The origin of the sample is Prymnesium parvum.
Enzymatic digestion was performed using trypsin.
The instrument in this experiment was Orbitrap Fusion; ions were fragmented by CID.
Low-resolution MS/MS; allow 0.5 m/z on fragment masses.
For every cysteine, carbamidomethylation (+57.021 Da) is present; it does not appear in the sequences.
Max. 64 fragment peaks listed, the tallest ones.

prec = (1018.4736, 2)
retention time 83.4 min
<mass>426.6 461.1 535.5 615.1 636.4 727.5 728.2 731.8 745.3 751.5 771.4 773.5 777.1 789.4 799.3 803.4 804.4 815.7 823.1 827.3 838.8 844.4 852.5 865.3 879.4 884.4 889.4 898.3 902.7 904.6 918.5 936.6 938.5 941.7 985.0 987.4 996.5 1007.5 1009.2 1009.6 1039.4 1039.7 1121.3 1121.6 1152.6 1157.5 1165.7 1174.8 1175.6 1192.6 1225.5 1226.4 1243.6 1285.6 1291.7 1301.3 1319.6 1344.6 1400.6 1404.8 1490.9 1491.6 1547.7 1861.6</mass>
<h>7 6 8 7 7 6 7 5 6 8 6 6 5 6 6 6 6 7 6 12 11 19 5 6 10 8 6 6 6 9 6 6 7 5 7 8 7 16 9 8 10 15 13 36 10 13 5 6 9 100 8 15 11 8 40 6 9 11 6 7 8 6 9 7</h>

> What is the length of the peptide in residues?
The peptide has 18 residues.

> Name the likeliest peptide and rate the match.
AEANDMLVANQQDTNVFR (99%)

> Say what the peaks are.
615.1: b6-NH3; 636.4: y5; 728.2: b7-NH3; 745.3: b7; 827.3: b8-NH3; 844.4: b8; 879.4: y7; 898.3: b9-NH3; 918.5: y16++; 1007.5: y8; 1009.2: precursor-H2O++; 1121.6: y9; 1157.5: b11; 1175.6: y10-NH3; 1192.6: y10; 1285.6: b12; 1291.7: y11; 1400.6: b13; 1404.8: y12